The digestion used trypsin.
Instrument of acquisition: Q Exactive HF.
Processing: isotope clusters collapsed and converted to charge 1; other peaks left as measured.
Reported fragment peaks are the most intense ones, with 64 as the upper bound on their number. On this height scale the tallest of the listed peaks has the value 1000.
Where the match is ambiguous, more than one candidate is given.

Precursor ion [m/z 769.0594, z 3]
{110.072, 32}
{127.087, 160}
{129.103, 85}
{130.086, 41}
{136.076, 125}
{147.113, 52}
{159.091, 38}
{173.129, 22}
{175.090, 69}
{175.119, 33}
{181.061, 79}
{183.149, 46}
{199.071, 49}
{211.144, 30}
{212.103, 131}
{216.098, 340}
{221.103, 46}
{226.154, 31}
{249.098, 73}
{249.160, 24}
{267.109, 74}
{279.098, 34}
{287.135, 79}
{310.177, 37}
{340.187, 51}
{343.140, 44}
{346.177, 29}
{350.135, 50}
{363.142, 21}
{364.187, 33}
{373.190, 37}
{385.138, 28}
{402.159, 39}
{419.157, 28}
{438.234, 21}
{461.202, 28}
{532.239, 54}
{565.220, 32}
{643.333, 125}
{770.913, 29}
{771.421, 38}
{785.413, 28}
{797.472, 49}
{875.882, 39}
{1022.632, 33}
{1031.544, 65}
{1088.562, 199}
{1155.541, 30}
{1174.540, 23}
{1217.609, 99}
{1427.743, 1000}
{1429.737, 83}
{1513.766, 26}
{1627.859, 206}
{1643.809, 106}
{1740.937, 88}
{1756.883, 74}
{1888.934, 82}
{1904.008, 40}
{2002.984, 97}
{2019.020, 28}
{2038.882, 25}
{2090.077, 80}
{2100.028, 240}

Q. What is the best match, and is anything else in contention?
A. SQADYISIPIEGPYKPAHYR
Reliability: 99%

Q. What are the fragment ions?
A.
imm. H 110.072
imm. Y 136.076
y1 175.119
internal-IP-CO 183.149
b2-NH3 199.071
internal-IP 211.144
b2 216.098
internal-KP 226.154
internal-DY 279.098
b3 287.135
internal-PIE 340.187
internal-YIS-H2O 346.177
internal-ADY 350.135
internal-YIS 364.187
b4-NH3 385.138
b4 402.159
b5 565.220
y5 643.333
y13(2+) 770.913
y6 771.421
y8 1031.544
b10 1088.562
b11 1217.609
y12 1427.743
y14 1627.859
y15 1740.937
y16 1904.008
y17 2019.020
y18 2090.077